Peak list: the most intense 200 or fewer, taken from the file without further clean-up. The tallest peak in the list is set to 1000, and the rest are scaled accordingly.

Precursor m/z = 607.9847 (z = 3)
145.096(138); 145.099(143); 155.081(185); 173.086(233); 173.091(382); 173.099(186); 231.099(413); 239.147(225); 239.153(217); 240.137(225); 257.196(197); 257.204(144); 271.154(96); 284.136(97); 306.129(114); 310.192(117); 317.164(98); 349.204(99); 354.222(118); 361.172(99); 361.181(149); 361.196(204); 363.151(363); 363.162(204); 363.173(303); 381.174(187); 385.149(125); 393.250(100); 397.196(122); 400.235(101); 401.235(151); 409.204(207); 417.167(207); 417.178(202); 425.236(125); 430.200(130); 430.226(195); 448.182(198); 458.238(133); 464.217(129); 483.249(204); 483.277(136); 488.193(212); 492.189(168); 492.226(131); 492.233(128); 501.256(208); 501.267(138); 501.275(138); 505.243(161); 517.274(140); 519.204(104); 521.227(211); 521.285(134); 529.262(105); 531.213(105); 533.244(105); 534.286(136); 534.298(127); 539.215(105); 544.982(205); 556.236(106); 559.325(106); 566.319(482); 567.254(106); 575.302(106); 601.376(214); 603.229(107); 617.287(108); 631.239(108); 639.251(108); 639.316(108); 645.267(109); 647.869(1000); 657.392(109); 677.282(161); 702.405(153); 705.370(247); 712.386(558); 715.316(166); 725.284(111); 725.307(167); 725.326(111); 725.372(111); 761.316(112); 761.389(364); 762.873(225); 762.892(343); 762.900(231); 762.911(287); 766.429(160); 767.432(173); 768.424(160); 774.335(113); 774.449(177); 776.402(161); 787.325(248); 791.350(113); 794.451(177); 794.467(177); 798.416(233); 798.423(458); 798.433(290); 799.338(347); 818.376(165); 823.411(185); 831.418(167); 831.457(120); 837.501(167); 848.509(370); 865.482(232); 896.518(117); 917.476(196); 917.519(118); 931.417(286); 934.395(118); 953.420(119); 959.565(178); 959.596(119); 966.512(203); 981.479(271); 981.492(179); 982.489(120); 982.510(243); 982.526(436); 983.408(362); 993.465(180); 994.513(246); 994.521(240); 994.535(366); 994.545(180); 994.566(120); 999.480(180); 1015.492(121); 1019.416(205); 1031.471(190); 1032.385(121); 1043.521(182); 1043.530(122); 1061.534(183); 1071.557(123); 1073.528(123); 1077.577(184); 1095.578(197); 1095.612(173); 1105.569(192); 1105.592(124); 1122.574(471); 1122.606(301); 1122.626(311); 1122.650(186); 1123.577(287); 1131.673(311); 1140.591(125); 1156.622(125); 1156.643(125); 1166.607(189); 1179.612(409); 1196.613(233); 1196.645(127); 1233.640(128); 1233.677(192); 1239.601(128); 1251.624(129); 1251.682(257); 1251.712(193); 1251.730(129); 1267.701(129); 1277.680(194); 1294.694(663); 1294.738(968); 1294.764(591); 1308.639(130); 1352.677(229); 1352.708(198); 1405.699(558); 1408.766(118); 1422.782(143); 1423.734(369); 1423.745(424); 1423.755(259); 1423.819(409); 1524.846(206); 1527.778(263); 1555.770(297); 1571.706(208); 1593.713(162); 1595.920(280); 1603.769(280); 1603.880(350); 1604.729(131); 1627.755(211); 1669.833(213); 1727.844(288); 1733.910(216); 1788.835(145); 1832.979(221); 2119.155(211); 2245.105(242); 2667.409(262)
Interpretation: EPATEYTLRIFAEKGP (confidence 99%)
Mods: none | Monoisotopic mass: 1820.9309 Da | Precursor error: +0.8 ppm | Matched intensity: 16% | Bond coverage: 11 of 15 | From protein: Tenascin (TNC, P24821) | Protein positions: 1858-1873 | Neutral mass: 1820.932 Da | Residues whose order the peaks leave open: E1-P2, T7-L8, I10-F11, G15-P16
Peak annotations: 173.091 -> y_2, 430.226 -> y_4, 501.267 -> y_5, 917.519 -> y_8, 1131.673 -> y_10, 566.319 -> y_10(2+), 1294.694 -> y_11, 647.869 -> y_11(2+), 1423.755 -> y_12, 712.386 -> y_12(2+), 762.911 -> y_13(2+), 798.423 -> y_14(2+), 1061.534 -> b_9, 761.389 -> b_13(2+), 155.081 -> y_2-H2O, 483.249 -> y_5-H2O, 1277.680 -> y_11-NH3, 381.174 -> b_4-H2O, 774.335 -> b_7-H2O, 1043.521 -> b_9-H2O, 1156.622 -> b_10-H2O

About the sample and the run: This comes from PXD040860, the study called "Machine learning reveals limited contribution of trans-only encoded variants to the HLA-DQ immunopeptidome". The sample comes from Homo sapiens. The sample: run type: fraction series; strain: IHW09052; material: HLA-homozygous B lymphoblastoid cells; medium: RPMI with 15% fetal bovine serum and sodium pyruvate; extract: HLA-DQ-bound peptides (SPVL3 antibody affinity eluate); fraction: RP-HPLC fraction 23. No protease was added before measurement. Mass spectrometer: TripleTOF 5600.